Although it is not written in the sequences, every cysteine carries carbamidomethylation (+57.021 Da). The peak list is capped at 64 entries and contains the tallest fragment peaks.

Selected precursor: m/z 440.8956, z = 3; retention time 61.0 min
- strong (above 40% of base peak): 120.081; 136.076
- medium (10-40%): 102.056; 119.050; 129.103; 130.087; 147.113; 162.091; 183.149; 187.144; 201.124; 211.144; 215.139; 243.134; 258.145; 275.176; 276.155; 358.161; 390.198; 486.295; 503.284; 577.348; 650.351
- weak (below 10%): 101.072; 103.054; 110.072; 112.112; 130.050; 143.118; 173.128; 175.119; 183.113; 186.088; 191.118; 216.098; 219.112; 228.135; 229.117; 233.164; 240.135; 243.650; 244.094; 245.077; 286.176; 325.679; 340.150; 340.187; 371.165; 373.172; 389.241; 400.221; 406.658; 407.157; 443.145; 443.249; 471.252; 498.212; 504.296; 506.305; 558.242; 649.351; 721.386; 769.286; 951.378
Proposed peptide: IEDLEAFLNEK (99%)
Modified residues: none | Calculated monoisotopic mass: 1319.6609 Da | Precursor mass error: +3.1 ppm | Matched intensity: 54% | Cleavages seen: 8 of 10 | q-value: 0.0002 | Precursor neutral mass: 1319.665 Da | Order not shown by the fragments: I1-E2, L4-E5
Peak assignments: imm(E) 102.06; imm(F) 120.08; y_1-H2O+ 129.10; y_1-NH3+ 130.09; y_1+ 147.11; int AF-CO 191.12; int DL-CO 201.12; a_2+ 215.14; int NE-CO 216.10; int AF 219.11; int LN 228.14; int DL 229.12; b_2+ 243.13; int NE 244.09; int ED 245.08; y_2-H2O+ 258.15; y_2+ 276.16; y_5++ 325.68; b_3-H2O+ 340.15; b_3+ 358.16; y_3-NH3+ 373.17; y_3+ 390.20; y_4+ 503.28; y_5+ 650.35; y_6+ 721.39

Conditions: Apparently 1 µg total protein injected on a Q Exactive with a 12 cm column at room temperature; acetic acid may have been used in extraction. Digestion was done with trypsin. Ions fragmented via HCD.